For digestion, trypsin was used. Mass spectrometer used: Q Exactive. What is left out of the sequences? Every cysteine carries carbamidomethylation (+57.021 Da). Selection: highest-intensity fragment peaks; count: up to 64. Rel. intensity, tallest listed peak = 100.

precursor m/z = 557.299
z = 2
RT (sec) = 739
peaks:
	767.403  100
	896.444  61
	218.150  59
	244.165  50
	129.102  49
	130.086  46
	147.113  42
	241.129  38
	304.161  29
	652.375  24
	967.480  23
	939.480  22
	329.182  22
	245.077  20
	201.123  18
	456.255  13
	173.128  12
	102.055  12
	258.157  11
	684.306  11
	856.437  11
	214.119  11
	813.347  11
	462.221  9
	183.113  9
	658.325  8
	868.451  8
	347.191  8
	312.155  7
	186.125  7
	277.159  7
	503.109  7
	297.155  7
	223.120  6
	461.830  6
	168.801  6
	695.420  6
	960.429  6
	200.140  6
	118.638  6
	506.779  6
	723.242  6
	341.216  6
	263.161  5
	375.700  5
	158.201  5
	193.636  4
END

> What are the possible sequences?
* TRPTPVDEAK (confident)

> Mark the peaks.
102.06 → Imm-E
129.10 → y(1)-H2O+
130.09 → y(1)-NH3+
147.11 → y(1)+
200.14 → y(2)-H2O+
201.12 → y(2)-NH3+
218.15 → y(2)+
241.13 → b(2)-NH3+
245.08 → int DE
258.16 → b(2)+
277.16 → b(5)++
312.16 → int PVD
329.18 → y(3)-H2O+
347.19 → y(3)+
456.26 → b(4)+
462.22 → y(4)+
506.78 → y(9)++
652.38 → b(6)+
767.40 → b(7)+
856.44 → y(8)+
868.45 → a(8)+
896.44 → b(8)+
967.48 → b(9)+

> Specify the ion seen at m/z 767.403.
The identity of the m/z 767.403 peak is b(7)+: the first 7 residues (TRPTPVD), charge 1+.